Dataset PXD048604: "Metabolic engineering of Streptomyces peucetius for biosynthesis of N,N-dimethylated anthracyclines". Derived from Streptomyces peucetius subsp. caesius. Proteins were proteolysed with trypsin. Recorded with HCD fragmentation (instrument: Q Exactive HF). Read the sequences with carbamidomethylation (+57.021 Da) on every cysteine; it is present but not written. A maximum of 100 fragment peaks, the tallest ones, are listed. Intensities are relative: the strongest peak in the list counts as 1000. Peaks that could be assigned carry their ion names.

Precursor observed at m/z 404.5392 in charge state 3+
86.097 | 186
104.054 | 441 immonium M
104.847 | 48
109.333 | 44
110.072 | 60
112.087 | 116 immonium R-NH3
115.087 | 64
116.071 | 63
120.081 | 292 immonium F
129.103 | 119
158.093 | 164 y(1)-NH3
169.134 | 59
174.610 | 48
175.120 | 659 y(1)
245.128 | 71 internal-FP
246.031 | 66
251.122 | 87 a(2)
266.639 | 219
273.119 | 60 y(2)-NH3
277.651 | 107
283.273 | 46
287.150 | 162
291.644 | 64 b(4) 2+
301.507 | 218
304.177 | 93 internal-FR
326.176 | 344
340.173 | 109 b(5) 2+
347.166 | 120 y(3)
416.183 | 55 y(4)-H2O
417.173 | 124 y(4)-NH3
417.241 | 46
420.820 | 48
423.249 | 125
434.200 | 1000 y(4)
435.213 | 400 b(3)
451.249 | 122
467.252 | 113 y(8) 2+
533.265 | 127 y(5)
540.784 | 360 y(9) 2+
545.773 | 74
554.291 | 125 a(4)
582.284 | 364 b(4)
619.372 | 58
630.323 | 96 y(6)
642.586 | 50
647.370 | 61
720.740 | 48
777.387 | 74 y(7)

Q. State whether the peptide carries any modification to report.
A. No, there is none to report.

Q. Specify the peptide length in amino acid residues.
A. A total of 10 residues.

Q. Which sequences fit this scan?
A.
- MFRFPVSGDR | 0.99

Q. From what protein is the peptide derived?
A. DUF6421 family protein (OGH68_04270, A0ABY6I411), residues 316 to 325.